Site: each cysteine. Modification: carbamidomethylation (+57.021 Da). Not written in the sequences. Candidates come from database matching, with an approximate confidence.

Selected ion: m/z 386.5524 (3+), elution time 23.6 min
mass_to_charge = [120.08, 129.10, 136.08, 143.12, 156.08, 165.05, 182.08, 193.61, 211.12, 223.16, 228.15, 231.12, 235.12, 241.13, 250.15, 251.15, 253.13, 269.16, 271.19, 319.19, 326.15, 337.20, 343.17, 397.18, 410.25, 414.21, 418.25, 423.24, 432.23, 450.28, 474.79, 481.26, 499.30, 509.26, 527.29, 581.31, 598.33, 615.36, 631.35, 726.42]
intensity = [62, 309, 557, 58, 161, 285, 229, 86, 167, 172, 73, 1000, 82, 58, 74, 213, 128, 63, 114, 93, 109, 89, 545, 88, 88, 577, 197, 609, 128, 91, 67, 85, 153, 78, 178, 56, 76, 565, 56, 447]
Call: ARDALAKHIY (confidence 99%)
Molecular formula: C52H84N16O14
Calculated monoisotopic mass: 1156.6353 Da
Precursor mass error: +0.1 ppm
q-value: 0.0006
Source protein: Unconventional myosin-Va (MYO5A, Q9Y4I1)
Measured neutral mass: 1156.635 Da
Cleavage: one end was not made by the enzyme
Order taken from the database: A1-R2, H8-I9
Annotation: 182.08 = y_1, 432.23 = y_3, 631.35 = y_5, 228.15 = b_2, 343.17 = b_3, 414.21 = b_4, 527.29 = b_5, 598.33 = b_6, 726.42 = b_7, 211.12 = b_2-17, 326.15 = b_3-17, 397.18 = b_4-17, 423.24 = b_8-18^2, 499.30 = a_5, 223.16 = int HI-28, 251.15 = int HI, 337.20 = int AKH, 450.28 = int LAKH, 136.08 = Y immonium

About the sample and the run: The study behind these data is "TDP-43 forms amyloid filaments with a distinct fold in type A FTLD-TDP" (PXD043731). The sample is from Homo sapiens. Protein digestion was performed with chymotrypsin. How were the spectra acquired? On Orbitrap Eclipse, using HCD.